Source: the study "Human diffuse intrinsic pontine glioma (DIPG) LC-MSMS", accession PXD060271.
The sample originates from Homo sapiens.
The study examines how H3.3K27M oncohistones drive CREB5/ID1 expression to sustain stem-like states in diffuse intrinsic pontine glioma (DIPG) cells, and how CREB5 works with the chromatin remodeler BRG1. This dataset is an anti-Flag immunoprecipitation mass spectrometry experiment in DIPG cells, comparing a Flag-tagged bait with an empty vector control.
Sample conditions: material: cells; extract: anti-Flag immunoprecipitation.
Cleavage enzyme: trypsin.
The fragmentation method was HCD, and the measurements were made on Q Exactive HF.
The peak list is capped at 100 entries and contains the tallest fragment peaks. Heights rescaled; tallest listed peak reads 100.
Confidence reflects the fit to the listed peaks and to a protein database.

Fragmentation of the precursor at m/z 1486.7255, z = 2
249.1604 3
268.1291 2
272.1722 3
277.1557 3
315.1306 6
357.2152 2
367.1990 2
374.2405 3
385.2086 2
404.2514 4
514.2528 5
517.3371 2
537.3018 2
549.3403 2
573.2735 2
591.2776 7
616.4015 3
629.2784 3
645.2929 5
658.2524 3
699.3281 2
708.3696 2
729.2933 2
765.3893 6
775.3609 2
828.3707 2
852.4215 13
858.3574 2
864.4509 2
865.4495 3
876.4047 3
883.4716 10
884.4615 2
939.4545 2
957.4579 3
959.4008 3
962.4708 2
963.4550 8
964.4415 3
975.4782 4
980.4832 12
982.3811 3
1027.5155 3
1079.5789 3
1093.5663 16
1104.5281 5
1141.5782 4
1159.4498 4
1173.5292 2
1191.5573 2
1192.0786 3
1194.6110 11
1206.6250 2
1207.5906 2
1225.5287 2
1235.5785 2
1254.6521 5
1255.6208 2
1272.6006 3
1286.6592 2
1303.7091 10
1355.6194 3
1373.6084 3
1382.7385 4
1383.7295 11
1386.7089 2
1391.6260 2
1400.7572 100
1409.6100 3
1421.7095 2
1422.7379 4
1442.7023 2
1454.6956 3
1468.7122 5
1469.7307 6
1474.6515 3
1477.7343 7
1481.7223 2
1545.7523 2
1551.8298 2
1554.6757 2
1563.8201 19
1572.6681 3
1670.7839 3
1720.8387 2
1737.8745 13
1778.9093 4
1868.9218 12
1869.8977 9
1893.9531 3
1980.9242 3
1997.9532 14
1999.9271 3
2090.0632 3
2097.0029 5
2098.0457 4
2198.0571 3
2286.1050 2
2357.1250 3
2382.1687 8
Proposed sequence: YLAGADPSTVEMC[Propionamide]YPPIIQSGGNYNLK (prob. 0.90)
PTMs: propionamide on C13; Mass error: +9.0 ppm; Explained intensity: 66%; Cleavages seen: 18 of 26; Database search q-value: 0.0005; Observed mass: 2971.436 Da; Order not fixed by the main ion series: Y1-L2, A3-D6, P7-S8, G22-N23, N25-K27
Peak annotations:
374.2405,y3
537.3018,y4
708.3696,y6
765.3893,y7
852.4215,y8
980.4832,y9
1093.5663,y10
1206.6250,y11
1303.7091,y12
1400.7572,y13
1563.8201,y14
1737.8745,y15
1868.9218,y16
1997.9532,y17
2097.0029,y18
2198.0571,y19
2382.1687,y21
1191.5573,y21²⁺
277.1557,b2
591.2776,b6
775.3609,b8
876.4047,b9
975.4782,b10
1104.5281,b11
1235.5785,b12
1409.6100,b13
1572.6681,b14
357.2152,y3-NH3
962.4708,y9-H2O
963.4550,y9-NH3
1286.6592,y12-NH3
1382.7385,y13-H2O
1383.7295,y13-NH3
1720.8387,y15-NH3
1980.9242,y17-NH3
573.2735,b6-H2O
957.4579,b10-H2O
1554.6757,b14-H2O
249.1604,a2
1477.7343,parent-H2O²⁺
315.1306,int AGAD
385.2086,int PSTV
514.2528,int PSTVE
549.3403,int PPIIQ
645.2929,int PSTVEM